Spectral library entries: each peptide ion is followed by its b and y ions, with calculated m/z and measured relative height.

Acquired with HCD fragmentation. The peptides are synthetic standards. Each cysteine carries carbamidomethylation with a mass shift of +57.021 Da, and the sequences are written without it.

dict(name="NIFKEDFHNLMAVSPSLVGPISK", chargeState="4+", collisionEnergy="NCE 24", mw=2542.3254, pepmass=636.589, mzs=[501.303, 449.274, 600.372, 632.340, 823.903, 730.853, 780.387, 915.946, 897.540, 800.488, 713.456, 972.488, 444.282, 695.335, 492.790, 228.134, 549.605, 629.814, 300.689, 234.145, 810.435, 747.367, 147.113, 573.272, 516.251, 610.966], intensities=[100, 98, 88, 78, 71, 66, 52, 32, 29, 21, 19, 17, 16, 14, 13, 12, 12, 12, 9, 9, 8, 7, 6, 6, 5, 4], ann=["y5", "y9²⁺", "y6", "b5", "b14²⁺", "b12²⁺", "b13²⁺", "b16²⁺", "y9", "y8", "y7", "b17²⁺", "y4", "b11²⁺", "y10²⁺", "b2", "b14³⁺", "b10²⁺", "y6²⁺", "y2", "y22³⁺", "b6", "y1", "b9²⁺", "b8²⁺", "b16³⁺"])

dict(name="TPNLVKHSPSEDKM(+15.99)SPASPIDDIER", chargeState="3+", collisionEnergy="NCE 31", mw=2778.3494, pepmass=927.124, mzs=[1112.558, 857.436, 1199.590, 426.235, 717.373, 944.468, 834.406, 532.273, 417.246, 525.303, 918.451, 1063.987, 175.119, 951.941, 995.457, 1346.626, 737.864, 1015.505, 877.489, 199.108, 556.783, 1128.034, 790.891, 313.151, 1305.643, 1177.568, 1238.605, 795.377, 961.967, 647.299, 1433.738, 1190.616, 760.384, 653.325, 304.162, 600.299, 1291.132, 472.738, 327.203, 429.222], intensities=[100, 64, 57, 41, 37, 36, 33, 32, 31, 29, 29, 24, 24, 19, 17, 17, 17, 17, 17, 16, 16, 15, 15, 14, 12, 12, 10, 10, 8, 8, 8, 8, 6, 6, 6, 5, 4, 3, 3, 3], ann=["y10", "y7", "y11", "b4", "b13²⁺", "y8", "b15²⁺", "y4", "y3", "b5", "b17²⁺", "y19²⁺", "y1", "y17²⁺", "y18²⁺", "y12", "y13²⁺", "y9", "b8", "b2", "y10²⁺", "y20²⁺", "b14²⁺", "b3", "b12", "y21²⁺", "b23²⁺", "y14²⁺", "b18²⁺", "y5", "b13", "b11", "y6", "b12²⁺", "y2", "y11²⁺", "y23²⁺", "y8²⁺", "b6²⁺", "y7²⁺"])

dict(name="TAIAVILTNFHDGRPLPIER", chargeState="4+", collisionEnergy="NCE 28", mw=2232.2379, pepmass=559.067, mzs=[650.030, 832.947, 776.405, 593.328, 626.351, 173.092, 889.489, 555.634, 687.725, 725.881, 286.176, 469.283, 517.939, 357.213, 595.325, 668.860, 939.023, 456.282, 711.404, 974.542, 526.796, 175.119, 937.558, 446.242], intensities=[100, 82, 79, 78, 78, 55, 46, 45, 42, 31, 28, 22, 22, 16, 15, 12, 11, 7, 7, 6, 5, 5, 4, 4], ann=["y17³⁺", "y14²⁺", "y13²⁺", "y15³⁺", "y16³⁺", "b2", "y15²⁺", "y14³⁺", "y18³⁺", "y12²⁺", "b3", "y8²⁺", "y13³⁺", "b4", "y10²⁺", "y11²⁺", "y16²⁺", "b5", "y19³⁺", "y17²⁺", "y9²⁺", "y1", "y8", "y11³⁺"])

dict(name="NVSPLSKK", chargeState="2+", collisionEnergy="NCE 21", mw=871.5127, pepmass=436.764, mzs=[659.409, 214.119, 572.377, 379.742, 301.151, 330.208, 758.477, 147.113, 362.240, 726.414, 475.324], intensities=[100, 48, 23, 6, 6, 4, 3, 2, 1, 1, 1], ann=["y6", "b2", "y5", "y7²⁺", "b3", "y6²⁺", "y7", "y1", "y3", "b7", "y4"])

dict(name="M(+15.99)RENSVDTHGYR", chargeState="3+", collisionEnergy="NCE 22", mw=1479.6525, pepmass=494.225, mzs=[317.159, 848.357, 748.337, 395.204, 634.261, 543.735, 532.263, 633.310, 266.635, 374.672, 475.206, 733.330, 949.404, 424.682, 424.206, 572.246, 367.169, 338.182, 175.119, 589.265], intensities=[100, 44, 42, 30, 22, 18, 17, 17, 17, 15, 10, 9, 8, 6, 5, 4, 4, 3, 3, 3], ann=["y5²⁺", "b7", "y6", "y3", "b5", "b9²⁺", "y4", "y5", "y4²⁺", "y6²⁺", "b8²⁺", "b6", "b8", "b7²⁺", "y7²⁺", "b10²⁺", "b6²⁺", "y2", "y1", "y10²⁺"])

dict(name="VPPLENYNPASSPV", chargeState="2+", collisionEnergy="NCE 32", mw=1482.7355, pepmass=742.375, mzs=[215.139, 927.457, 302.171, 557.293, 813.414, 197.128, 650.351, 1269.611, 536.308, 1095.547, 118.086], intensities=[100, 22, 12, 6, 6, 6, 4, 3, 3, 3, 2], ann=["y2", "b8", "y3", "y6", "b7", "b2", "b6", "b12", "b5", "b10", "y1"])

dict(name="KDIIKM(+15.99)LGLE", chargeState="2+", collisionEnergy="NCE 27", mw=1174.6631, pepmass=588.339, mzs=[148.060, 261.145, 1047.575, 514.812, 470.297, 244.129, 706.380, 357.213, 819.464, 932.549, 915.533, 598.392, 429.760, 858.512, 318.166, 578.285], intensities=[100, 56, 43, 42, 38, 35, 33, 29, 25, 24, 23, 12, 11, 11, 9, 8], ann=["y1", "y2", "y9", "b9²⁺", "b4", "b2", "y6", "b3", "y7", "y8", "b8", "b5", "b7²⁺", "b7", "y3", "y5"])

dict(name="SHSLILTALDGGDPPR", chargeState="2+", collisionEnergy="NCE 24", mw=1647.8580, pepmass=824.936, mzs=[369.224, 1280.648, 1111.574, 225.098, 998.490, 538.298, 425.214, 1424.774, 651.382, 1224.658, 897.442, 713.321, 1337.742, 312.130, 752.430, 823.467, 1051.578], intensities=[100, 56, 53, 50, 49, 41, 31, 25, 23, 23, 18, 18, 17, 15, 14, 12, 12], ann=["y3", "b13", "y11", "b2", "y10", "b5", "b4", "y14", "b6", "y12", "y9", "y7", "y13", "b3", "b7", "b8", "b10"])

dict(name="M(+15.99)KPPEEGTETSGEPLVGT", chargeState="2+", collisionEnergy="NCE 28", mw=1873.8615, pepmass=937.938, mzs=[1389.584, 486.292, 276.138, 743.822, 800.364, 695.296, 1599.721, 1599.738, 849.898, 1116.488, 1203.520, 1015.440, 728.328, 599.286, 373.190, 1260.541, 177.087, 886.398, 120.066, 785.350, 630.774, 508.224, 389.239, 1405.633, 602.264, 558.747, 878.409], intensities=[100, 93, 59, 51, 35, 33, 27, 27, 16, 12, 11, 10, 10, 8, 7, 7, 6, 5, 5, 5, 3, 2, 2, 2, 2, 2, 2], ann=["b13", "y5", "b2", "b14²⁺", "b15²⁺", "b13²⁺", "b15", "y16", "b16²⁺", "b10", "b11", "b9", "b6", "b5", "b3", "b12", "y2", "b8", "y1", "b7", "b12²⁺", "b9²⁺", "y4", "y14", "b11²⁺", "b10²⁺", "b17²⁺"])

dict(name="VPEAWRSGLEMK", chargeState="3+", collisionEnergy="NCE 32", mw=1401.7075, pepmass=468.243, mzs=[652.327, 147.113, 603.800, 539.279, 278.153, 1077.551, 197.128, 503.761, 1006.514, 664.333, 1206.594, 407.196, 820.435, 577.301], intensities=[100, 74, 71, 68, 51, 15, 14, 7, 6, 5, 4, 3, 3, 3], ann=["y11²⁺", "y1", "y10²⁺", "y9²⁺", "y2", "y9", "b2", "y8²⁺", "y8", "y6", "y10", "y3", "y7", "y5"])

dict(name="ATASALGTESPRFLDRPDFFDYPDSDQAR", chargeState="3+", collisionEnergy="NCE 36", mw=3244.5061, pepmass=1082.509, mzs=[374.215, 576.274, 951.417, 943.474, 175.119, 1148.056, 1360.580, 864.884, 788.353, 173.092, 1517.759, 331.161, 837.434, 1335.627, 402.198, 1572.660, 691.301, 1066.444, 1213.512, 1436.657, 246.156, 1142.580, 515.282, 1052.474, 1090.542, 244.129, 489.242, 394.680, 1366.123, 885.960, 1229.587, 889.426], intensities=[100, 89, 88, 48, 48, 47, 27, 27, 26, 25, 22, 13, 12, 10, 9, 8, 7, 7, 7, 7, 6, 5, 4, 3, 3, 3, 3, 3, 3, 3, 3, 2], ann=["y3", "y5", "y8", "b18²⁺", "y1", "b21²⁺", "y11", "y14²⁺", "y7", "b2", "b15", "b4", "b16²⁺", "b24²⁺", "b5", "y13", "y6", "y9", "y10", "b26²⁺", "y2", "b12", "b6", "y17²⁺", "b20²⁺", "b3", "y4", "y7²⁺", "y23²⁺", "b17²⁺", "b22²⁺", "b10"])

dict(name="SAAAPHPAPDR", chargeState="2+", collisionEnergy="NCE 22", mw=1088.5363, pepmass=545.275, mzs=[395.204, 789.400, 555.289, 301.151, 466.241, 535.262, 230.114, 430.722, 915.432, 175.119, 387.199, 692.347, 703.352, 346.677, 860.437, 458.236, 159.076], intensities=[100, 82, 80, 43, 39, 37, 26, 25, 20, 19, 12, 11, 10, 4, 3, 3, 2], ann=["y7²⁺", "y7", "y5", "b4", "y9²⁺", "b6", "b3", "y8²⁺", "b10", "y1", "y3", "y6", "b8", "y6²⁺", "y8", "y4", "b2"])

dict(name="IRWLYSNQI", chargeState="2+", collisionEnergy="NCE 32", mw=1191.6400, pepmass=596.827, mzs=[569.356, 732.419, 933.494, 819.451, 1061.553, 456.272, 132.102], intensities=[100, 100, 74, 51, 32, 24, 23], ann=["b4", "b5", "b7", "b6", "b8", "b3", "y1"])